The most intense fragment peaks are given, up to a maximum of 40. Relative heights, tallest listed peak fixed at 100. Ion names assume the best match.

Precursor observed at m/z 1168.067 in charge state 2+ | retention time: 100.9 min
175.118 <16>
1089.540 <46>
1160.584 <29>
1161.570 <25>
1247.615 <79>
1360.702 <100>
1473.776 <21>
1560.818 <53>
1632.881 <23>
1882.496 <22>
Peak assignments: 175.12 [y1] | 1089.54 [y10] | 1160.58 [y11] | 1247.62 [y12] | 1360.70 [y13] | 1473.78 [y14] | 1560.82 [y15]
Match: SEGETEAASILSASESEAQGLLR
Confidence in the match: good, 90%
Theoretical neutral mass: 2334.1187 Da
Intensity explained: 83%
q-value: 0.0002
From protein: Uncharacterized protein (PANT1444_LOCUS7930, A0A7S0EG51)
Location: 62-84
Protein's organism: Phaeocystis antarctica

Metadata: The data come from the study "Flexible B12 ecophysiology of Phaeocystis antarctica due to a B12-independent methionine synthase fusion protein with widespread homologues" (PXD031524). The sample derives from Phaeocystis antarctica. Digested with trypsin. MS/MS acquired on Q Exactive.